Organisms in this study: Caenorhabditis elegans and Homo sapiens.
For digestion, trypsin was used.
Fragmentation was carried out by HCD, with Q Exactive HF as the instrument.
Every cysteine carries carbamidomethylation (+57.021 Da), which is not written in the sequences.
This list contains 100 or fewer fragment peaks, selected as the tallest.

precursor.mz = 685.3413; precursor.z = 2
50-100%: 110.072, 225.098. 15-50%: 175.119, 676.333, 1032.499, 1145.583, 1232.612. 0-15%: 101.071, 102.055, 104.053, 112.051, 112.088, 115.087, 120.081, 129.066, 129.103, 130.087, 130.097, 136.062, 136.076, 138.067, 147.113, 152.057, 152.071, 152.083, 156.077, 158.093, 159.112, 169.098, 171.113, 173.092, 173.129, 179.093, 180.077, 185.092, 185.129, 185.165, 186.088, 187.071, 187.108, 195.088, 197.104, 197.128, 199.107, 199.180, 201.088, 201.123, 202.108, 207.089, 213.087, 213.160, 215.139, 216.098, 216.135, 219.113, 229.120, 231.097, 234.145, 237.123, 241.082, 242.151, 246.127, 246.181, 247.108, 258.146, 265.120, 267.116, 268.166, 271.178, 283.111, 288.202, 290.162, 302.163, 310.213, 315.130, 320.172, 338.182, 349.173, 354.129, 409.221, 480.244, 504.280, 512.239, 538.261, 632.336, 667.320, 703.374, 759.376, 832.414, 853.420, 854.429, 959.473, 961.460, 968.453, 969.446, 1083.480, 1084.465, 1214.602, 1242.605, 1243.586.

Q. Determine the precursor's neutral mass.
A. Evaluating 2 × (m/z − 1.00728) gives 1368.668 Da.

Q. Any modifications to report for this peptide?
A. Nope.

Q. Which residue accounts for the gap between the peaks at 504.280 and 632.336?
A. Peak-to-peak difference 128.056; matches glutamine (Q), residue mass 128.059.

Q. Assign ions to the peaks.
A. y1 175.119 | y2 288.202 | y4 504.280 | y5 632.336 | y6 703.374 | y7 832.414 | y8 961.460 | y9 1032.499 | y10 1145.583 | y11 1232.612 | b2 225.098 | b3 338.182 | b4 409.221 | b5 538.261 | y1-NH3 158.093 | y2-NH3 271.178 | y11-H2O 1214.602 | b2-H2O 207.089 | b3-H2O 320.172 | a2 197.104 | precursor-H2O++ 676.333 | int AE-CO 173.092 | int SL-CO 173.129 | int LA 185.129 | int AE 201.088 | int SL 201.123 | int QS 216.098 | immonium Q 101.071 | immonium E 102.055 | immonium H 110.072 | immonium R-NH3 112.088

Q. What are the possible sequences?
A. HSLAEEAQSELR
Reliability: confident, 99%

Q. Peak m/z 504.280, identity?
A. m/z 504.280 represents y4, namely the last 4 residues (SELR), charge 1+.

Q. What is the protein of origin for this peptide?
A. Beta-catenin-like protein hmp-2 (hmp-2, O44326, Caenorhabditis elegans), residues 405 to 416.

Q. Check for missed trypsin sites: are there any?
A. It has none.

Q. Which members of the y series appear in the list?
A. y1, y2, y4, y5, y6, y7, y8, y9, y10 and y11.